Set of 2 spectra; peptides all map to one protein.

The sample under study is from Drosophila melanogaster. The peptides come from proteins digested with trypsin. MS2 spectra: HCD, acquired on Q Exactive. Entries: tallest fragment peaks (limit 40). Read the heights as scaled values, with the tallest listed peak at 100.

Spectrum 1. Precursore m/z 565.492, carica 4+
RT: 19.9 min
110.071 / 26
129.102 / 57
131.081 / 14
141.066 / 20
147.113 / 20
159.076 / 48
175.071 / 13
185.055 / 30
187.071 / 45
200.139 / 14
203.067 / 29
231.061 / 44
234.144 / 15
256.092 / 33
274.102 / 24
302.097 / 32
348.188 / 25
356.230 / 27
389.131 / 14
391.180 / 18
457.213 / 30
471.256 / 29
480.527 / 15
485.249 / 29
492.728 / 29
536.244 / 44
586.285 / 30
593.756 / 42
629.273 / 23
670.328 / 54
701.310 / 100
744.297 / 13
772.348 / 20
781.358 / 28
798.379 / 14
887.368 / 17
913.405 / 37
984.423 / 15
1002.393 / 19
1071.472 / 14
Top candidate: KNIDDDADDADSADQGQHNSK 0.99
Ion assignments:
| m/z | ion |
|---|---|
| 110.071 | immonium H |
| 129.102 | y1-H2O |
| 131.081 | int SA-CO |
| 141.066 | int SA-H2O |
| 147.113 | y1 |
| 159.076 | int SA |
| 175.071 | int DS-CO |
| 185.055 | int DS-H2O |
| 187.071 | int DA |
| 203.067 | int DS |
| 231.061 | int DD |
| 234.144 | y2 |
| 256.092 | int ADS-H2O |
| 274.102 | int ADS |
| 302.097 | int DDA |
| 348.188 | y3 |
| 356.230 | b3 |
| 389.131 | int DADS |
| 391.180 | y7-NH3++ |
| 457.213 | y8++ |
| 471.256 | b4 |
| 485.249 | y4 |
| 492.728 | y9++ |
| 536.244 | y10++ |
| 586.285 | b5 |
| 593.756 | y11++ |
| 629.273 | y12++ |
| 670.328 | y6 |
| 701.310 | b6 |
| 744.297 | y14++ |
| 772.348 | b7 |
| 781.358 | y7-NH3 |
| 798.379 | y7 |
| 887.368 | b8 |
| 913.405 | y8 |
| 1002.393 | b9 |
| 1071.472 | y10 |

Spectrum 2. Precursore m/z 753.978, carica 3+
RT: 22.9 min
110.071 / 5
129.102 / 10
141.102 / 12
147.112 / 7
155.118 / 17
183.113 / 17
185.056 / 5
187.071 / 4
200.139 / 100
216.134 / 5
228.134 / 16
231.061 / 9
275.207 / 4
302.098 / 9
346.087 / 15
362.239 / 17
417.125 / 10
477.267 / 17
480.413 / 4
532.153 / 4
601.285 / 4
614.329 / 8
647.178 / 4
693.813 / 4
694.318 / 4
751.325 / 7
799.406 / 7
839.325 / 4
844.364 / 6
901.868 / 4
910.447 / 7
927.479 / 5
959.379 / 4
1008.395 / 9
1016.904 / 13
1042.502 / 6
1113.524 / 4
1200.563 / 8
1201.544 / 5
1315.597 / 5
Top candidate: NIDDDADDADSADQGQHN(deam)SKK 0.99
Ion assignments:
| m/z | ion |
|---|---|
| 110.071 | immonium H |
| 129.102 | y1-H2O |
| 147.112 | y1 |
| 187.071 | int DA |
| 200.139 | a2 |
| 216.134 | int SK |
| 228.134 | b2 |
| 231.061 | int DD |
| 275.207 | y2 |
| 302.098 | int DDA |
| 346.087 | int DDD |
| 362.239 | y3 |
| 417.125 | int DDDA |
| 477.267 | y4 |
| 614.329 | y5 |
| 693.813 | y13++ |
| 694.318 | y13++ isotope |
| 751.325 | y14++ |
| 799.406 | y7 |
| 844.364 | y16++ |
| 901.868 | y17++ |
| 910.447 | y8-NH3 |
| 927.479 | y8 |
| 959.379 | y18++ |
| 1008.395 | y19-NH3++ |
| 1016.904 | y19++ |
| 1042.502 | y9 |
| 1113.524 | y10 |
| 1200.563 | y11 |
| 1315.597 | y12 |

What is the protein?
Chromosomal protein D1 (D1, P22058).

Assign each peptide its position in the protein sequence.
KNIDDDADDADSADQGQHNSK (288-308), NIDDDADDADSADQGQHNSKK (289-309).

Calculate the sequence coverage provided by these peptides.
6% of the sequence (22 out of 355 residues).